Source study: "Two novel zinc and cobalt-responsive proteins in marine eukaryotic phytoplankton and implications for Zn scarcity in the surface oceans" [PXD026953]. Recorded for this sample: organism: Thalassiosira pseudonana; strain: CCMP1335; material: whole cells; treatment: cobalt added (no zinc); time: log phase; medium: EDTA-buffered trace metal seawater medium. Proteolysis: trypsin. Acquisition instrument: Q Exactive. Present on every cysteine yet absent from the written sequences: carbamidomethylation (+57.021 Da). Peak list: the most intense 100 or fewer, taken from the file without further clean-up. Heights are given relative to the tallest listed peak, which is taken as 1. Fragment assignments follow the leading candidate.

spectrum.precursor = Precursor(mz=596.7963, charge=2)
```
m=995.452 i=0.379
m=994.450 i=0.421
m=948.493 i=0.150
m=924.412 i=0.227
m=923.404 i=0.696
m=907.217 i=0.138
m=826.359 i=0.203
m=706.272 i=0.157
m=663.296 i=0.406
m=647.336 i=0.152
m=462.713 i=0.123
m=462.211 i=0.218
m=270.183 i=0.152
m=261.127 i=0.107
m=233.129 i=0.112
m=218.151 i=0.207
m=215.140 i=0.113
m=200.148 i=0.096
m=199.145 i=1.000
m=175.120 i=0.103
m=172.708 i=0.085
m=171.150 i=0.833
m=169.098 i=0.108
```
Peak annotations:
218.15  y2
663.30  y6
826.36  y7
923.40  y8
462.21  y8²⁺
994.45  y9
199.15  b2
270.18  b3
171.15  a2
169.10  int. AP
706.27  int. PYNSED
200.15  b2 M+1
462.71  y8²⁺ M+1
924.41  y8 M+1
995.45  y9 M+1
Putative peptide: VVAPYNSEDAK
Estimated probability: 0.99
Also possible: none
Chemical formula: C52H81N13O19 | Calculated monoisotopic mass: 1191.5772 Da | Source protein: Pyruvate dehydrogenase E1 component subunit beta (PDHB1, B8LC08) | Location: 147-157 | Measured neutral mass: 1191.578 Da | Order taken from the database: N6-D9, A10-K11